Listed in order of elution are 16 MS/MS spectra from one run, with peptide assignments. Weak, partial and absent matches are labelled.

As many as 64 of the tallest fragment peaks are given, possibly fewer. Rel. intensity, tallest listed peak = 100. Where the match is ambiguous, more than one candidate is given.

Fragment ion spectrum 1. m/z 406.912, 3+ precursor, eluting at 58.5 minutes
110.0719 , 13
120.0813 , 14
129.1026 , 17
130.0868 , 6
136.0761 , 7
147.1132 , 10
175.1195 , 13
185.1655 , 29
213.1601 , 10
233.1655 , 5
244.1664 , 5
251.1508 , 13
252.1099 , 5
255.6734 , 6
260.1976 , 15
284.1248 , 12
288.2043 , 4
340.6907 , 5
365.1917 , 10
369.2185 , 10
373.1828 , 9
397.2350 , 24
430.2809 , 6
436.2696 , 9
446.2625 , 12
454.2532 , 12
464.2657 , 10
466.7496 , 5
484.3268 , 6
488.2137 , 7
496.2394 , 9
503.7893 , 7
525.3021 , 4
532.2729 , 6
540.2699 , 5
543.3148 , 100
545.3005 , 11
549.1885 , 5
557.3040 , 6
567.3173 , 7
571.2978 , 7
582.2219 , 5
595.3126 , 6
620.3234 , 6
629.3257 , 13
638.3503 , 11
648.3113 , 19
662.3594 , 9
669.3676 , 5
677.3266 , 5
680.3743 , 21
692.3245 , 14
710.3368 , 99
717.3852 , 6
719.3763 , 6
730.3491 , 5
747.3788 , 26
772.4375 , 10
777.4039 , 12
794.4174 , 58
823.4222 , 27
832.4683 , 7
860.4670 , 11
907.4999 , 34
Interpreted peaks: 110.0719 [imm H]; 129.1026 [y1-H2O]; 130.0868 [y1-NH3]; 147.1132 [y1]; 185.1655 [a2]; 213.1601 [b2]; 260.1976 [y2]; 284.1248 [int. PGE]; 340.6907 [y6²⁺]; 365.1917 [int. LNH]; 446.2625 [y4]; 454.2532 [y8²⁺]; 464.2657 [int. VLNH]; 503.7893 [y9²⁺]; 525.3021 [y5-H2O]; 543.3148 [y5]; 662.3594 [y6-H2O]; 680.3743 [y6]; 794.4174 [y7]; 907.4999 [y8]
Shortlist: {"VIVLNHPGEIK": "99%"}
Bond coverage: 8 of 10; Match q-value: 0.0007

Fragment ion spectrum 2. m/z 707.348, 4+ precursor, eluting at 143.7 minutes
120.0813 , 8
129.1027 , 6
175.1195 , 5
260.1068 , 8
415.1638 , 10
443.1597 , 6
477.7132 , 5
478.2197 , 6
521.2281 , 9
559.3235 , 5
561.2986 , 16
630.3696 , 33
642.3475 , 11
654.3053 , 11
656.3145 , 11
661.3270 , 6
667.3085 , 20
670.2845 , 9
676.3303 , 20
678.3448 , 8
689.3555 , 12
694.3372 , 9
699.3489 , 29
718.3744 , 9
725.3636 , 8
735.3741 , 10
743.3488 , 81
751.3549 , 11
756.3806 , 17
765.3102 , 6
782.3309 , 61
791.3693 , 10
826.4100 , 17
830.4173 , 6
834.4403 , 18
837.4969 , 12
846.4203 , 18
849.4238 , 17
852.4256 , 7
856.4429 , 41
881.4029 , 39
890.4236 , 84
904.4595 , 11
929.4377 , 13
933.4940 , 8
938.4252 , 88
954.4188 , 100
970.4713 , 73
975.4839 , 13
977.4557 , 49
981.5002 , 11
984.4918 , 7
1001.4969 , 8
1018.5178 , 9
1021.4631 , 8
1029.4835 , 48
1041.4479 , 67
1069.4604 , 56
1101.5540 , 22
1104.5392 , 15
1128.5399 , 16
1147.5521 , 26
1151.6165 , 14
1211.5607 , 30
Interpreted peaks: 120.0813 [imm F]; 129.1027 [y1-H2O]; 559.3235 [b5]; 630.3696 [b6]; 642.3475 [b12²⁺]; 667.3085 [y5]; 756.3806 [b14²⁺]; 765.3102 [y6-NH3]; 782.3309 [y6]; 881.4029 [y7]; 938.4252 [y8]; 1069.4604 [y9]; 1128.5399 [b21-H2O²⁺]
Shortlist: {"KVIMSAPPKDDTPMFVMGVN[+0.9840]NDQYK": "85%"}
Bond coverage: 9 of 24; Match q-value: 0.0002

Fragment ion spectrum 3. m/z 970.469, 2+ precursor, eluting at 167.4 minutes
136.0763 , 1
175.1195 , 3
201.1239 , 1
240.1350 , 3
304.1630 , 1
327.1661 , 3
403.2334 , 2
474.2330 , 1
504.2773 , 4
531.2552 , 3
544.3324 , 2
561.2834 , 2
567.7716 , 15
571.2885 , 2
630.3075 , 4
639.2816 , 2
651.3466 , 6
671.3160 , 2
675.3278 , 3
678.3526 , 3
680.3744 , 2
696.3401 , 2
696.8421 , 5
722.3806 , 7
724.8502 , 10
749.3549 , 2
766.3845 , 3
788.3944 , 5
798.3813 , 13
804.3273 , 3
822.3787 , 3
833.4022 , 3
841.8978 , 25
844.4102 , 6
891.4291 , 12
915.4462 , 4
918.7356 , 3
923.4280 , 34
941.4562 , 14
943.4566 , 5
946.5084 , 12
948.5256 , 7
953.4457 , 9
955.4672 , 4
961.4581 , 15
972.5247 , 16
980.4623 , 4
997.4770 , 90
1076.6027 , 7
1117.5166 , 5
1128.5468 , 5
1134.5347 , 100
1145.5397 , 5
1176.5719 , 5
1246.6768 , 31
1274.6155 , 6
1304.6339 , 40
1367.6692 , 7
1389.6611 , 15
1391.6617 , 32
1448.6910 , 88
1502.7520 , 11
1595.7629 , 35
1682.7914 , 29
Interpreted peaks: 175.1195 [y1]; 201.1239 [int. TV]; 240.1350 [b3-H2O]; 304.1630 [y2]; 327.1661 [b4-H2O]; 403.2334 [y3]; 474.2330 [b5-H2O]; 504.2773 [y4]; 531.2552 [b6-H2O]; 567.7716 [y9²⁺]; 651.3466 [y5]; 696.3401 [y12²⁺]; 722.3806 [y6]; 724.8502 [y13²⁺]; 788.3944 [b9-H2O]; 798.3813 [y14²⁺]; 841.8978 [y15²⁺]; 891.4291 [y16²⁺]; 923.4280 [y7-NH3]; 943.4566 [b10]; 961.4581 [prec-H2O²⁺]; 980.4623 [y8-NH3]; 997.4770 [y8]; 1117.5166 [y9-NH3]; 1134.5347 [y9]; 1304.6339 [y11]; 1391.6617 [y12]; 1448.6910 [y13]; 1595.7629 [y14]; 1682.7914 [y15]
Shortlist: {"GTVSFGSGLHGW[+31.9898]AFTVER": "90%"}
Bond coverage: 14 of 17; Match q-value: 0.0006

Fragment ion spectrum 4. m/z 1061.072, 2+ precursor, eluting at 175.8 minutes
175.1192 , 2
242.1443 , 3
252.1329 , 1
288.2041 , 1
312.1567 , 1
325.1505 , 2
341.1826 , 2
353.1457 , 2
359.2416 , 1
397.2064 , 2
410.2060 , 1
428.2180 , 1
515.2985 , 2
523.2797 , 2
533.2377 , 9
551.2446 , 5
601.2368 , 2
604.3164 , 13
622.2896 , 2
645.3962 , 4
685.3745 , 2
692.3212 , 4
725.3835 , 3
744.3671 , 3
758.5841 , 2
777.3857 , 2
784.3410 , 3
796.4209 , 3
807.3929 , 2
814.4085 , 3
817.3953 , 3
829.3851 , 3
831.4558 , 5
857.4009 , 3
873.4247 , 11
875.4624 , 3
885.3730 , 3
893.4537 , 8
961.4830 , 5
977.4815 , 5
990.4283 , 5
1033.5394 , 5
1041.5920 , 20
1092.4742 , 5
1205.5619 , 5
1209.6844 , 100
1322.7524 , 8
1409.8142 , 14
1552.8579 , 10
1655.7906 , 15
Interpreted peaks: 341.1826 [int. PTAA]; 353.1457 [b4-H2O]; 397.2064 [int. PLGE]; 551.2446 [b6-H2O]; 622.2896 [b7-H2O]; 645.3962 [y6]; 831.4558 [y8]; 893.4537 [b10-H2O]; 1041.5920 [y10]; 1209.6844 [y12]; 1322.7524 [y13]; 1409.8142 [y14]
Shortlist: {"EPGSPTAASLPAPLGESLQAVK as its M+1 isotope": "90%"}
Bond coverage: 6 of 21; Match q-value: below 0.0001

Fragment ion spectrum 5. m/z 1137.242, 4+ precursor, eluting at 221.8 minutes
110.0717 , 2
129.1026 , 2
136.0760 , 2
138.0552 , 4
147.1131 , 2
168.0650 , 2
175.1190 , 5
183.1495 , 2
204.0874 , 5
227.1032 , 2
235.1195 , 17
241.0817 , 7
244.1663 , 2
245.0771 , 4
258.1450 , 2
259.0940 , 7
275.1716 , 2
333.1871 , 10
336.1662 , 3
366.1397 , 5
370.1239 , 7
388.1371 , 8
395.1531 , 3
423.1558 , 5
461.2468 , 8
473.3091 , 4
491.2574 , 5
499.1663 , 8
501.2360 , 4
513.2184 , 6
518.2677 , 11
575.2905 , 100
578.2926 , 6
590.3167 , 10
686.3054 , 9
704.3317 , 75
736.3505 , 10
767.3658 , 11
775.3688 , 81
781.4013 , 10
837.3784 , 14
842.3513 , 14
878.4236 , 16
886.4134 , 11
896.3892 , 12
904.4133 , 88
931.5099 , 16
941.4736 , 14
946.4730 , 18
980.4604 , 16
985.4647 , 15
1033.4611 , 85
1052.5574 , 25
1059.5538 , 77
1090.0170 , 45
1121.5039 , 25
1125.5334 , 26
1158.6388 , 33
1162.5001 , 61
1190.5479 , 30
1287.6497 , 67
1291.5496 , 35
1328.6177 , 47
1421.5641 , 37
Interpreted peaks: 110.0717 [imm H]; 175.1190 [y1]; 227.1032 [int. PE]; 235.1195 [b2]; 241.0817 [int. EE-H2O]; 245.0771 [int. ED]; 259.0940 [int. EE]; 333.1871 [y3]; 336.1662 [b3]; 370.1239 [int. EEE-H2O]; 388.1371 [int. EEE]; 461.2468 [y4]; 501.2360 [y5-NH3]; 518.2677 [y5]; 575.2905 [y6]; 704.3317 [y7]; 775.3688 [y8]; 886.4134 [y9-H2O]; 904.4133 [y9]; 946.4730 [b16²⁺]; 1033.4611 [y10]; 1090.0170 [b19²⁺]; 1125.5334 [b20²⁺]; 1162.5001 [y11]; 1291.5496 [y12]
Shortlist: {"HPTFLLIDDIHFSPEETGEAEDEDEEEEEEEEAEGGQSAR as its M+1 isotope": "90%"}
Bond coverage: 16 of 39; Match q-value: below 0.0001

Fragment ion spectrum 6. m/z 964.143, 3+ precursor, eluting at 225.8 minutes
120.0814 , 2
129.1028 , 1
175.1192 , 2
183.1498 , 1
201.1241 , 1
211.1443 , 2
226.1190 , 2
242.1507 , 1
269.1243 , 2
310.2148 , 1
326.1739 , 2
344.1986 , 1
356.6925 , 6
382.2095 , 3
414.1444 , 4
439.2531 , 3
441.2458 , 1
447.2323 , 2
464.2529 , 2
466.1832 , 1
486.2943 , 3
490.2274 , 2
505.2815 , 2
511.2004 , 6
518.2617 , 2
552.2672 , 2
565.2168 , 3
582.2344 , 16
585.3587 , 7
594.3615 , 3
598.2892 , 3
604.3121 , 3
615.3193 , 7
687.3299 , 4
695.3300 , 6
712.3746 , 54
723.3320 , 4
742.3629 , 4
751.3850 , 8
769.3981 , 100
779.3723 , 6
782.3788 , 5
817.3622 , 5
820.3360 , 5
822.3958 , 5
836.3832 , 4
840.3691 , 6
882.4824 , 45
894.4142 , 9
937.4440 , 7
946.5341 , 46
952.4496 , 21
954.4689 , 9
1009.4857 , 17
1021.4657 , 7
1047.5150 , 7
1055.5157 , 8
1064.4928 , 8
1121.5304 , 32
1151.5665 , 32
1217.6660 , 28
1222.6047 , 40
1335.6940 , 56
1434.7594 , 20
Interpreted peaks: 120.0814 [imm F]; 175.1192 [y1]; 356.6925 [y7²⁺]; 447.2323 [y4]; 598.2892 [y6-NH3]; 615.3193 [y6]; 712.3746 [y7]; 751.3850 [y8-H2O]; 769.3981 [y8]; 882.4824 [y9]
Shortlist: {"LIDDGPVGWTSSTGGFSESLLGPPASQGR as its M+2 isotope": "90%"}
Bond coverage: 6 of 28; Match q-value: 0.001

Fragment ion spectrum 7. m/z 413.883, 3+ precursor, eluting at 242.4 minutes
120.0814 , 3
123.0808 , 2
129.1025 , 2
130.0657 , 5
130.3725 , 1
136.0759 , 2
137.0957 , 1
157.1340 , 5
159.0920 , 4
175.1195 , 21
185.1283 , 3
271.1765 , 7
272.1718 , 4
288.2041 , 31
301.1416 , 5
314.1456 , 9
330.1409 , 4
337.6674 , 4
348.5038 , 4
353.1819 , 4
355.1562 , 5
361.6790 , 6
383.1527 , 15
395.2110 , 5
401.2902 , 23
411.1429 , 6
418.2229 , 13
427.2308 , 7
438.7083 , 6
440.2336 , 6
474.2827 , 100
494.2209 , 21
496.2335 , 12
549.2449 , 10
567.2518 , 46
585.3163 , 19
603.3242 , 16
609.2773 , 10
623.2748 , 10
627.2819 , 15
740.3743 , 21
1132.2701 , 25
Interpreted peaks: 157.1340 [a2]; 159.0920 [imm W]; 175.1195 [y1]; 185.1283 [b2]; 271.1765 [y2-NH3]; 288.2041 [y2]; 314.1456 [y4²⁺]; 361.6790 [y5-H2O²⁺]; 418.2229 [y6-H2O²⁺]; 427.2308 [y6²⁺]; 474.2827 [y3]; 609.2773 [y4-H2O]; 627.2819 [y4]; 740.3743 [y5]
Shortlist: {"LASDLLEWIR plus an aluminium ion in place of three protons (+23.958 Da), site not determined": "90%"}

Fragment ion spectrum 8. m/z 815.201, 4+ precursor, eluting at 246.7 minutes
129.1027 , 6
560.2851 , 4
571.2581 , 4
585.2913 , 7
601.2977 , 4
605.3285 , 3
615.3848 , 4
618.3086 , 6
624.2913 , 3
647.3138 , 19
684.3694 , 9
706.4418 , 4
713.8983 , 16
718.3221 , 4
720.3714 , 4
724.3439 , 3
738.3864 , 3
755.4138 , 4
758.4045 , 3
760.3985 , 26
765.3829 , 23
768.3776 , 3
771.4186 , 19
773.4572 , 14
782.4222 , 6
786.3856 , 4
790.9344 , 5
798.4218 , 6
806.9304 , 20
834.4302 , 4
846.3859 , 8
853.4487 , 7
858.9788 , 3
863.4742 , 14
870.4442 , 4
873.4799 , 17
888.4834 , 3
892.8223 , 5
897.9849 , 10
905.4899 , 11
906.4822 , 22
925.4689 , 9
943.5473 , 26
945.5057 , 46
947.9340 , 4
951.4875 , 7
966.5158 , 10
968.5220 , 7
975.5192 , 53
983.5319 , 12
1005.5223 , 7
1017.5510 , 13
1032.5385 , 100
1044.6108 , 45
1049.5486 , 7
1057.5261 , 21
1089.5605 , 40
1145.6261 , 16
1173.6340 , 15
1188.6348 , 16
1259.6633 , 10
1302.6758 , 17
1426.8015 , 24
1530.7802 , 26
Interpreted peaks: 605.3285 [y5]; 713.8983 [y13²⁺]; 738.3864 [b7-NH3]; 755.4138 [b7]; 758.4045 [b14-NH3²⁺]; 771.4186 [y14²⁺]; 798.4218 [y7-NH3]; 806.9304 [y15²⁺]; 858.9788 [b16²⁺]; 863.4742 [y16²⁺]; 897.9849 [y17-H2O²⁺]; 943.5473 [y8]; 966.5158 [y18-H2O²⁺]; 975.5192 [y18²⁺]; 983.5319 [b9]; 1044.6108 [y9]; 1049.5486 [b20-NH3²⁺]; 1426.8015 [y13]
Shortlist: {"VKQDLGNIDILVHSLAN[+0.9840]GPEVTKPLLETSR": "90%"}
Bond coverage: 10 of 29; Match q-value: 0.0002

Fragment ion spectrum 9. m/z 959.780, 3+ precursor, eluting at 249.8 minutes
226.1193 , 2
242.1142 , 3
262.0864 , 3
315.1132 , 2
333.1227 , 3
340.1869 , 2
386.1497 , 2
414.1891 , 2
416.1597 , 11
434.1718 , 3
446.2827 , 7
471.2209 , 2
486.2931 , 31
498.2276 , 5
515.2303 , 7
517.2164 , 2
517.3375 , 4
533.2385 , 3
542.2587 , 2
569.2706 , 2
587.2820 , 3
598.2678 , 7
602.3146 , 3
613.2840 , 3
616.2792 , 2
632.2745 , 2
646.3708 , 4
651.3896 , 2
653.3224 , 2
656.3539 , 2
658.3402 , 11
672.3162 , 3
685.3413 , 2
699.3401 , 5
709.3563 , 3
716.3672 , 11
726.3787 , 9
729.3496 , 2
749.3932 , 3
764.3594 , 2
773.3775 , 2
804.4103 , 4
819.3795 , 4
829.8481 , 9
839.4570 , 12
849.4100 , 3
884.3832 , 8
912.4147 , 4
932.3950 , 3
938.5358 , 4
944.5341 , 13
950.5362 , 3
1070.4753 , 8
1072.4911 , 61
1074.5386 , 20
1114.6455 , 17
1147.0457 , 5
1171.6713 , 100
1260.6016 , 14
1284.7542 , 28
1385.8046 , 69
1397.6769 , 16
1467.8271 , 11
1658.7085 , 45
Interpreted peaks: 226.1193 [b3-H2O]; 340.1869 [int. PLE]; 386.1497 [int. PQC[+57.0215]]; 486.2931 [y4]; 498.2276 [b6-H2O]; 569.2706 [b7-H2O]; 587.2820 [b7]; 658.3402 [y6]; 699.3401 [y12²⁺]; 773.3775 [y7]; 912.4147 [y24³⁺]; 1072.4911 [y18²⁺]; 1074.5386 [y10]; 1260.6016 [y11]; 1397.6769 [y12]
Shortlist: {"AATSGQAFPQC[+57.0215]VFDHWSTLN[+0.9840]GDPLEK": "90%"}
Bond coverage: 9 of 25; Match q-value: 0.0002

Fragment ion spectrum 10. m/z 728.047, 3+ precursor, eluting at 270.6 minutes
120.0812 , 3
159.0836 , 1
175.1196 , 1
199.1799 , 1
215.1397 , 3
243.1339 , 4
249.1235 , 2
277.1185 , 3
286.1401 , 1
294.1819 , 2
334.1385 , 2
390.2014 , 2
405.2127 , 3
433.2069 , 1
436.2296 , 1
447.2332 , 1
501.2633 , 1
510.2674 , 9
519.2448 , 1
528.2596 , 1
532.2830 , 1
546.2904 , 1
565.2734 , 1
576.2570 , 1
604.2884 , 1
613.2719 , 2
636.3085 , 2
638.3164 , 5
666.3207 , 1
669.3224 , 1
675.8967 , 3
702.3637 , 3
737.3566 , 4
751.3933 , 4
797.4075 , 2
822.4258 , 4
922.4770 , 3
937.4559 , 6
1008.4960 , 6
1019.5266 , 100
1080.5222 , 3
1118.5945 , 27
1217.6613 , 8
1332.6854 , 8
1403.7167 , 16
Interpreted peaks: 120.0812 [imm F]; 175.1196 [y1]; 215.1397 [a2]; 243.1339 [b2]; 249.1235 [int. EF-CO]; 277.1185 [int. EF]; 286.1401 [int. ADV]; 334.1385 [int. FAD]; 390.2014 [b3]; 433.2069 [int. FADV]; 436.2296 [y3]; 501.2633 [y8-H2O²⁺]; 510.2674 [y8²⁺]; 519.2448 [b4]; 565.2734 [y4]; 636.3085 [y5]; 702.3637 [y12²⁺]; 737.3566 [y6]; 922.4770 [y7]; 1019.5266 [y8]; 1118.5945 [y9]; 1217.6613 [y10]; 1332.6854 [y11]; 1403.7167 [y12]
Shortlist: {"IEFELFADVVPK[+57.0215]TAENFR": "75%"}

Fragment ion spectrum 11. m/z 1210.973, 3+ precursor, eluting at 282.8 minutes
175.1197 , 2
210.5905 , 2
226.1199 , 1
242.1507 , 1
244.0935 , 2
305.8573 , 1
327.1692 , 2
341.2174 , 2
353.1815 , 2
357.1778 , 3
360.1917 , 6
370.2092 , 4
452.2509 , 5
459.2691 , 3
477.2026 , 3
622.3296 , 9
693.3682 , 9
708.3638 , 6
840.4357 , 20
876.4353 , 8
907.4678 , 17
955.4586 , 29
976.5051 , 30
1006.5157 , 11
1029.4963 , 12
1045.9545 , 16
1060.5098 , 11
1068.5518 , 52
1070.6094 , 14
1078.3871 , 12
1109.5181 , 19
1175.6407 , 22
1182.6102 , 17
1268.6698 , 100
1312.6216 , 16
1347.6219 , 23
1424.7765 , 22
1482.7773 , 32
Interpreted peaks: 175.1197 [y1]; 242.1507 [b2]; 341.2174 [int. LQV]; 353.1815 [b3-NH3]; 370.2092 [b3]; 452.2509 [b4-NH3]; 459.2691 [y4]; 622.3296 [y5]; 693.3682 [y6]; 840.4357 [y7]; 955.4586 [y8]; 1068.5518 [y9]; 1268.6698 [y11]; 1424.7765 [y13]
Shortlist: {"QLQVLGSVKPLSSTETYTNTGGVSLLDFAYVGQR as its M+2 isotope": "85%", "QLQVLGSVKPLSSTETYTN[+0.9840]TGGVSLLDFAYVGQR as its M+1 isotope": "5%"}
The extra dalton could be deamidation or an isotope peak.
Bond coverage: 11 of 33; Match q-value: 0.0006

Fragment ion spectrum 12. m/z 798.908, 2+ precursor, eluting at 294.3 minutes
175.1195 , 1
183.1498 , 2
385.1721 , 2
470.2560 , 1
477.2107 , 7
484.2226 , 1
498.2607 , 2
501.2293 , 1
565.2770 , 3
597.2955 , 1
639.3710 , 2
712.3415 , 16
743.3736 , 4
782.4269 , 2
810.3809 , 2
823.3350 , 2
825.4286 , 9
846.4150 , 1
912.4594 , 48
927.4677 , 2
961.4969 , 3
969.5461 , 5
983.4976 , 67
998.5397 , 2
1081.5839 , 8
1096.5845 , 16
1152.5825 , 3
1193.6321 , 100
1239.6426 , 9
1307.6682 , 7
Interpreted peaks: 175.1195 [y1]; 477.2107 [y3-NH3]; 501.2293 [b5]; 565.2770 [y4]; 597.2955 [b6-NH3]; 712.3415 [y5]; 825.4286 [y6]; 912.4594 [y7]; 983.4976 [y8]; 1096.5845 [y9]; 1193.6321 [y10]; 1307.6682 [y11]
Shortlist: {"TSTNPIASIFAW[+31.9898]TR": "85%"}
Bond coverage: 9 of 13; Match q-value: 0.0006

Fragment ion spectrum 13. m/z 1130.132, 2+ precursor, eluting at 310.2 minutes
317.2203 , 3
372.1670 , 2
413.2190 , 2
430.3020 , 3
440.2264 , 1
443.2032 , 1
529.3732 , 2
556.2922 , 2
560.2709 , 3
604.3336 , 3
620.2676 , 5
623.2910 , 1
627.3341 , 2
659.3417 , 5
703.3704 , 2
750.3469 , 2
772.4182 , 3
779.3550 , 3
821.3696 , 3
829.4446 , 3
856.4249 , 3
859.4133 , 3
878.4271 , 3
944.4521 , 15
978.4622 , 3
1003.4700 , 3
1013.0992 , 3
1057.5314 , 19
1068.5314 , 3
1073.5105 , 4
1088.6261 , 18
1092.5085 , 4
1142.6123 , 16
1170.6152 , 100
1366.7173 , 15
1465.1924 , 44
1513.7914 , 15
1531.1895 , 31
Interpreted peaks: 317.2203 [y3]; 430.3020 [y4]; 529.3732 [y5]; 560.2709 [int. PVFSE]; 659.3417 [int. PVFSEV]; 856.4249 [b16-H2O²⁺]; 944.4521 [b9]; 1057.5314 [b10]; 1088.6261 [y10]; 1170.6152 [b11]; 1366.7173 [b13]; 1513.7914 [b14]
Shortlist: {"LSSAANREDLIPVFSEVLGIK as its M+1 isotope": "90%"}
Bond coverage: 8 of 20; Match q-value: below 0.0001

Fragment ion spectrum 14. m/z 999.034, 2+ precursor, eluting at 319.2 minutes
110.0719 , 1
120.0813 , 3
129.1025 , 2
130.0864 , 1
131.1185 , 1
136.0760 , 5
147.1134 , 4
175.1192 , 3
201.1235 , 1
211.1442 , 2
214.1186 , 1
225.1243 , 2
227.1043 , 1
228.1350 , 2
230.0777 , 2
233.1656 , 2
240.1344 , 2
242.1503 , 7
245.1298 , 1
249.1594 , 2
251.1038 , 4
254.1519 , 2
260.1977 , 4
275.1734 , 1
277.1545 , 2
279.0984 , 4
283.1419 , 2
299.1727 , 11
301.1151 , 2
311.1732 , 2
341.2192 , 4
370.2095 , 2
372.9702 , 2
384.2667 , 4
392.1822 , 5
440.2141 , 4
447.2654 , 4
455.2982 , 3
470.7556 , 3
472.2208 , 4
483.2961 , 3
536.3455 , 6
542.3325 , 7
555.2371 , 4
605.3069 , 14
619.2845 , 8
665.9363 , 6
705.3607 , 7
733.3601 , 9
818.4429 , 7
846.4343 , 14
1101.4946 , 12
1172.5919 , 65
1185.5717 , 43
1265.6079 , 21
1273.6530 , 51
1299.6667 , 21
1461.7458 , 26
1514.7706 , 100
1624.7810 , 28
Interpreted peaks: 129.1025 [y1-H2O]; 130.0864 [y1-NH3]; 136.0760 [imm Y]; 147.1134 [y1]; 211.1442 [int. LP]; 225.1243 [b2-NH3]; 227.1043 [int. PE]; 242.1503 [b2]; 249.1594 [int. LY-CO]; 260.1977 [y2]; 277.1545 [int. LY]; 299.1727 [b3]; 370.2095 [int. QGLA]; 392.1822 [int. DLY]; 455.2982 [a5]; 483.2961 [b5]; 536.3455 [y4]; 1185.5717 [b11]; 1461.7458 [b13]; 1514.7706 [y12]; 1624.7810 [b14]
Shortlist: {"LQGLAPELPEDLYYLIK + a sodium ion in place of a proton (+21.982 Da) (site open)": "90%"}

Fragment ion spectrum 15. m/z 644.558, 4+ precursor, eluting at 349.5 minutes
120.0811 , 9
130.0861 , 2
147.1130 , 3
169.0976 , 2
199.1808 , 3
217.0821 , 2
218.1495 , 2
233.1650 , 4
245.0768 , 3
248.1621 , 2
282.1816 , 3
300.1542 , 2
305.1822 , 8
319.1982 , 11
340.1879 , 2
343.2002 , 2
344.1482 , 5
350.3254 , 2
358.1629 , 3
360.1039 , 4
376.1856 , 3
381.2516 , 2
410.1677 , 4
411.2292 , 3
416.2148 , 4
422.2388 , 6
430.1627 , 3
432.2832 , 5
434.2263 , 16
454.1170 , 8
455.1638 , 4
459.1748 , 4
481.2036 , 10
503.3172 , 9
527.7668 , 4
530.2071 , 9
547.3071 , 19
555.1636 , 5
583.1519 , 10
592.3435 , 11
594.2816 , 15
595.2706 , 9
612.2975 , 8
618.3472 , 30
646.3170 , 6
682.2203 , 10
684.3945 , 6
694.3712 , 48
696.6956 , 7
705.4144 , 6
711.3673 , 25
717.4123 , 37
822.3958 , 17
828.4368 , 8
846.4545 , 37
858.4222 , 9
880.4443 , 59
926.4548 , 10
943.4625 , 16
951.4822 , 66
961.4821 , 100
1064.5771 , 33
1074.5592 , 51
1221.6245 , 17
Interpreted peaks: 120.0811 [imm F]; 130.0861 [y1-NH3]; 147.1130 [y1]; 218.1495 [y2]; 305.1822 [y3]; 344.1482 [int. DEV]; 416.2148 [y4-H2O]; 434.2263 [y4]; 454.1170 [b4]; 547.3071 [y5]; 555.1636 [a5]; 583.1519 [b5]; 682.2203 [b6]; 694.3712 [y6]; 880.4443 [y8]; 951.4822 [y9]; 1064.5771 [y10]
Shortlist: {"AQDDEVGDGTTSVVLLAGEFLESAK and an aluminium ion in place of three protons (+23.958 Da), position not fixed by the fragments": "90%"}

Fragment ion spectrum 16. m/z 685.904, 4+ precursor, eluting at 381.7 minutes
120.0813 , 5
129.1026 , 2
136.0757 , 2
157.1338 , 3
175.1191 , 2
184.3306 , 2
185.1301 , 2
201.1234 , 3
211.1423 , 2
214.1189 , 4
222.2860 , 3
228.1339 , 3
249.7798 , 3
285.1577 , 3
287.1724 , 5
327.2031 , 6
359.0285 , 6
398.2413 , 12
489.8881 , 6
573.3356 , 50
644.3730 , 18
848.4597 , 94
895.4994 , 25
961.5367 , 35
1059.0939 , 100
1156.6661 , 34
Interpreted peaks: 120.0813 [imm F]; 157.1338 [a2]; 175.1191 [y1]; 185.1301 [b2]; 211.1423 [int. IP]; 214.1189 [int. VN]; 228.1339 [int. NL]; 285.1577 [int. AVN]; 287.1724 [y5²⁺]; 327.2031 [int. VNL]; 398.2413 [b4]; 573.3356 [y5]; 644.3730 [y6]; 848.4597 [y8]; 961.5367 [y9]
Shortlist: {"LAVNLIPFPRLHFFLIGFAPLTSR as its M+1 isotope": "90%"}
Bond coverage: 7 of 23; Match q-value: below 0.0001

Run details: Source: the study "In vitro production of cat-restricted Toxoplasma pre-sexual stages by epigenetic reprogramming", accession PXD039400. Organisms in this study: Homo sapiens and Toxoplasma gondii RH. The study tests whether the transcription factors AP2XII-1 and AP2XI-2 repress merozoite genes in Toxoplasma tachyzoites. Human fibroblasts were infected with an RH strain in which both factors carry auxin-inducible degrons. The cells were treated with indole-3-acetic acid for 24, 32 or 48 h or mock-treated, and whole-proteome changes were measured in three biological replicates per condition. The sample was digested using trypsin. The spectra were recorded on Q Exactive HF.